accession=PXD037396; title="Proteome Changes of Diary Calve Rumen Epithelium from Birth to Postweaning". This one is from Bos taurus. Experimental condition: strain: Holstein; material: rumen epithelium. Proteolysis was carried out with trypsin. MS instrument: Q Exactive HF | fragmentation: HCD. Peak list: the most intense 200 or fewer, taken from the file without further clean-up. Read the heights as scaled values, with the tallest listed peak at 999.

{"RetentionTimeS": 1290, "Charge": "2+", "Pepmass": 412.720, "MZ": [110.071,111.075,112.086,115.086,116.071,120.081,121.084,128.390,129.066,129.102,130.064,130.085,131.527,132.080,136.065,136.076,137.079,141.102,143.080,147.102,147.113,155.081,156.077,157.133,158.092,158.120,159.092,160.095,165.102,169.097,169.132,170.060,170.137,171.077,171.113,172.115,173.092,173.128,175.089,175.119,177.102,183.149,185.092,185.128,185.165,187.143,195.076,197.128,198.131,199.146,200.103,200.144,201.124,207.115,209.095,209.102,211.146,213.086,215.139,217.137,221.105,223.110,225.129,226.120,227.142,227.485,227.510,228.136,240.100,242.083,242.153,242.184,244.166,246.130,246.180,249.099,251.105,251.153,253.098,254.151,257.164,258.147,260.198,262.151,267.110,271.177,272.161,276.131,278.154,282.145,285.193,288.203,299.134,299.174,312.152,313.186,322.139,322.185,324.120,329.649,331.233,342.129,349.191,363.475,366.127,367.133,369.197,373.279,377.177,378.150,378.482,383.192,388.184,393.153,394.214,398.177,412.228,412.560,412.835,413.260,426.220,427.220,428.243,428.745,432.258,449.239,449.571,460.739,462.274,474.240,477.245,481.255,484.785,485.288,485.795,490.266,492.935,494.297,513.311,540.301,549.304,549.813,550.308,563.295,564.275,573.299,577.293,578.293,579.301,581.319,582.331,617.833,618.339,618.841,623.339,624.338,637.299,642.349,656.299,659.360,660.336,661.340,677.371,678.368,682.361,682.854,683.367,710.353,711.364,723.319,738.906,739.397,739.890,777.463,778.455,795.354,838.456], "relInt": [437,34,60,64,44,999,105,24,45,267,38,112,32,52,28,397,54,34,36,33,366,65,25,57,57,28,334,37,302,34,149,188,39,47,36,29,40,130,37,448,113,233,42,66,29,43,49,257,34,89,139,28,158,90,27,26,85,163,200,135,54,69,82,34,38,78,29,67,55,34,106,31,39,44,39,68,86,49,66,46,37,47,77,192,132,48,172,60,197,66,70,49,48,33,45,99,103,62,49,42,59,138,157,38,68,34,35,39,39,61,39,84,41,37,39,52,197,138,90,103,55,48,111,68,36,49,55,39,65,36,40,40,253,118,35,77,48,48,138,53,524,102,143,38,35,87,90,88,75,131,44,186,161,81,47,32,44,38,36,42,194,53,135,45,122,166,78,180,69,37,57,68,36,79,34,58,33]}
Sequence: FQSLAMK
ID confidence: 0.99
Competing matches: nothing close
Modified residues: none
Molecular formula: C37H61N9O10S
Calculated monoisotopic mass: 823.4262 Da
Backbone bonds with an ion: 6 of 6
From protein: Protein phosphatase 1 regulatory subunit 13 like (PPP1R13L, F6RNH4)
Species: Bos taurus
Neutral mass: 823.425 Da
Order taken from the database: none
Interpreted peaks: 147.113 [y1+ +K], 278.154 [y2+ +M], 349.191 [y3+ +A], 462.274 [y4+ +L], 549.304 [y5+ +S], 677.371 [y6+ +Q], 276.131 [b2+ +FQ], 129.102 [y1-H2O+], 130.085 [y1-NH3+], 659.360 [y6-H2O+], 660.336 [y6-NH3+], 254.151 [int(SLA-H2O)], 272.161 [int(SLA)], 120.081 [F immonium], 121.084 [F immonium 13C], 550.308 [y5+ 13C], 661.340 [y6-NH3+ 13C], 678.368 [y6+ 13C]